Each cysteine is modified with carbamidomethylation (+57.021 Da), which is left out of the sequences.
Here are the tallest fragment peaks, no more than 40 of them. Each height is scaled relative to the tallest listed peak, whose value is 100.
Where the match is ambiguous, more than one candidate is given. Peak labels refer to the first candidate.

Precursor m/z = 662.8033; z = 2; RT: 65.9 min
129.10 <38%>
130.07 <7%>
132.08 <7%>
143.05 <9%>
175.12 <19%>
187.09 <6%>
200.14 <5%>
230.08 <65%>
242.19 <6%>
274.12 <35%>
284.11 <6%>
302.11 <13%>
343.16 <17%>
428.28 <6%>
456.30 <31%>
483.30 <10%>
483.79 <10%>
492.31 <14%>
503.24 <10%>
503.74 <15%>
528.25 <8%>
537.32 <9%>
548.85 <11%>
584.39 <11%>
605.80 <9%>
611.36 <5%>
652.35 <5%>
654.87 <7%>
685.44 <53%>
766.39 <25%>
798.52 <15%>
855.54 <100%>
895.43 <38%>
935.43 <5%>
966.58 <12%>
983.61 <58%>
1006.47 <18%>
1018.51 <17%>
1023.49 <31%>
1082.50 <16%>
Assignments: 895.43: y7, 274.12: a2, 1023.49: y8, 766.39: y6, 175.12: y1, 1006.47: y8-NH3, 503.74: y8-NH3²⁺, 302.11: b2, 503.24: y8-H2O²⁺, 537.32: y4, 284.11: b2-H2O, 652.35: y5
ID: DWQENDFSKR, probability 0.99
Mods: none | Chemical formula: C57H81N17O20 | Monoisotopic mass: 1323.5844 Da | Intensity explained: 29% | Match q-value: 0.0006 | Source protein: Acetyl-CoA carboxylase 1 (ACACA, Q13085) | Taxon: Homo sapiens | Specificity: one end was not made by the enzyme | Residues the ladder does not order: D1-W2, F7-K9

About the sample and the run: The sample originates from Homo sapiens. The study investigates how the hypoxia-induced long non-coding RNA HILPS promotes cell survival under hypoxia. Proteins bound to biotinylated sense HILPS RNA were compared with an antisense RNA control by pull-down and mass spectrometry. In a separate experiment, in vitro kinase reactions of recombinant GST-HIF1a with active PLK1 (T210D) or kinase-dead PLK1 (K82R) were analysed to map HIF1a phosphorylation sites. Conditions of this sample: material: RNA pull-down eluate; treatment: bait: biotinylated antisense HILPS RNA (control). Proteins were digested with trypsin. These are HCD spectra acquired on Q Exactive.